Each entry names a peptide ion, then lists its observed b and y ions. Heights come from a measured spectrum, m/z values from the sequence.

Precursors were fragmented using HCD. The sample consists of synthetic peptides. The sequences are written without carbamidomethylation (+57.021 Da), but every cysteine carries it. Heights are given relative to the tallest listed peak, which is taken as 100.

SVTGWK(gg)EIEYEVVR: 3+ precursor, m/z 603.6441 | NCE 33
794.404/100 (y6); 665.362/99 (y5)
1036.531/74 (y8); 907.488/55 (y7)
187.108/50 (b2); 502.298/48 (y4)
373.256/33 (y3); 639.838/25 (y9^2)
811.912/25 (y12^2); 175.119/23 (y1)
732.878/20 (y10^2); 1278.669/20 (y9)
274.187/18 (y2); 902.437/13 (b7)
288.155/9 (b3); 761.388/5 (y11^2)
333.184/3 (y5^2); 773.394/3 (b6)
1015.521/3 (b8); 1144.563/3 (b9)
531.256/2 (b5); 572.785/1 (b9^2)

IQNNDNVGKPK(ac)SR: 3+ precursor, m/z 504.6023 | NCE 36
529.309/100 (y4); 714.426/55 (y6)
635.829/13 (y11^2); 813.494/12 (y7)
927.537/10 (y8); 242.150/9 (b2)
265.158/7 (y4^2); 657.404/7 (y5)
464.272/6 (y8^2); 578.807/6 (y10^2)
521.786/5 (y9^2); 1042.564/5 (y9)
175.119/4 (y1); 262.151/4 (y2)
357.716/3 (y6^2); 407.251/3 (y7^2)
432.257/3 (y3); 699.858/3 (y12^2)
1156.607/3 (y10); 329.206/1 (y5^2)

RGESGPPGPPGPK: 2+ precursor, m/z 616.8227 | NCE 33
738.353/100 (b8); 495.293/44 (y5)
989.480/44 (b11); 244.166/36 (y2)
398.240/36 (y4); 487.226/20 (b5)
835.406/20 (b9); 369.680/18 (b8^2)
746.420/13 (y8); 649.367/12 (y7)
418.206/11 (b9^2); 584.279/11 (b6)
343.172/10 (b3); 292.643/8 (b6^2)
552.314/8 (y6); 890.473/8 (y10)
803.441/7 (y9); 1076.537/7 (y12)
147.113/6 (y1); 301.187/6 (y3)
466.733/6 (b10^2); 430.204/5 (b4)
681.331/5 (b7); 341.169/1 (b7^2)
932.458/1 (b10)

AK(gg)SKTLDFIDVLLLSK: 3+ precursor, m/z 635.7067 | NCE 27
787.492/100 (y7); 503.272/32 (b8^2)
1005.536/32 (b8); 617.327/25 (b10^2)
573.397/22 (y5); 672.465/21 (y6)
900.576/21 (y8); 559.814/16 (b9^2)
666.862/15 (b11^2); 858.468/15 (b7)
429.738/14 (b7^2); 796.469/14 (y14^2)
1047.645/10 (y9); 234.145/9 (y2)
347.229/9 (y3); 460.313/9 (y4)
723.404/8 (b12^2); 1162.672/8 (y10)
147.113/7 (y1); 314.182/7 (b2)
743.441/7 (b6); 630.357/6 (b5)
450.792/3 (y8^2); 372.224/2 (b6^2)
779.946/2 (b13^2)

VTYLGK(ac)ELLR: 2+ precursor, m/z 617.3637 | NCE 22
757.457/100 (y6); 517.306/87 (y8^2)
1033.604/42 (y8); 870.541/39 (y7)
201.123/24 (b2); 364.187/24 (b3)
477.271/22 (b4); 567.830/19 (y9^2)
288.203/13 (y2); 175.119/12 (y1)
530.330/12 (y4); 700.435/11 (y5)
946.524/7 (b8); 1059.609/6 (b9)
401.287/5 (y3); 704.398/5 (b6)
1134.652/5 (y9); 534.292/4 (b5)
435.774/3 (y7^2); 833.440/3 (b7)

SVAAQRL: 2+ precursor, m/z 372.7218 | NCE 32
558.336/100 (y5); 487.299/20 (y4)
187.108/17 (b2); 416.262/9 (y3)
288.203/3 (y2); 258.145/2 (b3)